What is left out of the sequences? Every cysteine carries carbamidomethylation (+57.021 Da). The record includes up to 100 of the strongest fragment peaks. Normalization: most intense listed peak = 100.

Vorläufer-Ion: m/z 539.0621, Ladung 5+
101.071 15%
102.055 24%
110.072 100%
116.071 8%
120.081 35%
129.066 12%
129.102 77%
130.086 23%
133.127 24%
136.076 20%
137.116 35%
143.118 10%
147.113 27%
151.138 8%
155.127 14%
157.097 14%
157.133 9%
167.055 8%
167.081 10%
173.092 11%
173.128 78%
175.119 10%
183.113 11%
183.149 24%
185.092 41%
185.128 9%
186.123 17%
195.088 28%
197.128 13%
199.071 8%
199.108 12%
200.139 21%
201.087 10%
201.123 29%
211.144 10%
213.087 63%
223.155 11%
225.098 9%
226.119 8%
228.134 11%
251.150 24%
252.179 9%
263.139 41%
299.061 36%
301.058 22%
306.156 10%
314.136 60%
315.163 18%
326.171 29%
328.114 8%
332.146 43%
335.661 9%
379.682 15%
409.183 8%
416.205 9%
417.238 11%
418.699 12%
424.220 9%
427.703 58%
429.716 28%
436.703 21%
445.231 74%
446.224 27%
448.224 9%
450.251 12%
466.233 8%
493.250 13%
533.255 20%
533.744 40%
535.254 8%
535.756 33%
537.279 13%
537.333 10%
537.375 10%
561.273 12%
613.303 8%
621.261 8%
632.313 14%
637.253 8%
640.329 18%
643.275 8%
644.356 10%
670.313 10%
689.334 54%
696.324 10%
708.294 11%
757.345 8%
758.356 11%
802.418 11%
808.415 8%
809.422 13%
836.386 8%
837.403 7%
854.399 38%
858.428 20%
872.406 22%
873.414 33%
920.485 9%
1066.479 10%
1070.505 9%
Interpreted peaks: 147.113 -> y(1) +K | 446.224 -> y(4) +PSD | 533.255 -> y(5) +S | 670.313 -> y(6) +H | 335.661 -> y(6)++ | 757.345 -> y(7) +S | 854.399 -> y(8) +P | 427.703 -> y(8)++ | 1066.479 -> y(10) +PD | 533.744 -> y(10)++ | 696.324 -> y(13)++ +PLD | 195.088 -> b(2) +GH | 332.146 -> b(3) +H | 445.231 -> b(4) +L | 315.163 -> b(6)++ +PS | 758.356 -> b(7) +E | 379.682 -> b(7)++ | 872.406 -> b(8) +N | 436.703 -> b(8)++ | 493.250 -> b(9)++ +L | 466.233 -> b(13)+++ | 129.102 -> y(1)-H2O | 130.086 -> y(1)-NH3 | 836.386 -> y(8)-H2O | 418.699 -> y(8)-H2O++ | 314.136 -> b(3)-H2O | 306.156 -> b(6)-H2O++ | 1070.505 -> b(20)-H2O++ | 417.238 -> a(4) | 535.254 -> prec-H2O^5 | 326.171 -> internal PLD | 328.114 -> internal DPD | 409.183 -> internal PSHS | 621.261 -> internal PDPSHS | 102.055 -> imm. E | 110.072 -> imm. H | 873.414 -> b(8) iso1
Possible identities:
1. GHHLPSENLGKEPLDPDPSHSPSDK at M+1	90%
PTMs: none
Bonds covered: 16 of 24
Protein: Torsin-1A-interacting protein 2 (TOR1AIP2, Q8NFQ8)
Location: 100-124
Taxon: Homo sapiens
Order not fixed by the main ion series: G1-H2, P5-S6, G10-E12, L14-D15, P16-D17, P22-D24

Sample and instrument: The sample analysed here came from Homo sapiens. Recorded for this sample: strain: SH-SY5Y; material: cells; genotype: tetracycline-inducible TrkA expression, induced; treatment: NGF, unstimulated control (SILAC mix); method: Q Exactive, triple SILAC labelling; extract: whole proteome, fractionated; silac time points: 0, 24, 48 h; fraction: F6. The proteins had been digested by trypsin. MS2 fragmentation method: HCD.